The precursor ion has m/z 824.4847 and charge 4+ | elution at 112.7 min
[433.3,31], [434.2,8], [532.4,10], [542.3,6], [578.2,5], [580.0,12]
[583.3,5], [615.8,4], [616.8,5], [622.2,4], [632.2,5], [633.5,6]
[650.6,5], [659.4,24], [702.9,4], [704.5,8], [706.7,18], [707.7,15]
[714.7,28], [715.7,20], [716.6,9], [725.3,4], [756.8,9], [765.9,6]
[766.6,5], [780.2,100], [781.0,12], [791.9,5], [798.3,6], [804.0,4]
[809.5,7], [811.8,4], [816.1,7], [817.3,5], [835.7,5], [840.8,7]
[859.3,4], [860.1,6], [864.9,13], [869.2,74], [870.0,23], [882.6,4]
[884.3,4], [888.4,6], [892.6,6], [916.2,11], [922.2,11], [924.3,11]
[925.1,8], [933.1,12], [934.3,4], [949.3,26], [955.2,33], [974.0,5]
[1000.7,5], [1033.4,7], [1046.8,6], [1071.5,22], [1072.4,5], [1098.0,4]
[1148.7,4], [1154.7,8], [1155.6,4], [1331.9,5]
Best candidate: (tmt)-RPVSAIFTESIQPQK(tmt)PGPGAAATVGK(tmt) (very strong, 99%)
Chemical formula: C140[13C]12H251N36[15N]3O41; Error: +0.9 ppm; Protein's organism: Homo sapiens
Explained peaks: 780.2 [b12++], 869.2 [y14++], 955.2 [b24+++], 433.3 [y2], 714.7 [b15+++], 659.4 [b10++], 1071.5 [b15++], 864.9 [b21+++], 580.0 [y14+++], 933.1 [y15++], 922.2 [b23+++], 924.3 [y15-H2O++], 532.4 [y3], 756.8 [y12++], 1154.7 [y11], 434.2 [y2 isotope], 704.5 [y5], 633.5 [y4], 892.6 [b14++], 1331.9 [b22++], 1155.6 [y11 isotope]

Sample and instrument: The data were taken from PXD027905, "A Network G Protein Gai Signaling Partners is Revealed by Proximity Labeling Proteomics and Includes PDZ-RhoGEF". Organism: Homo sapiens. Digest: trypsin. Recorded with CID fragmentation (instrument: Orbitrap Fusion). Fragments were measured at unit resolution, so match them within 0.5 m/z.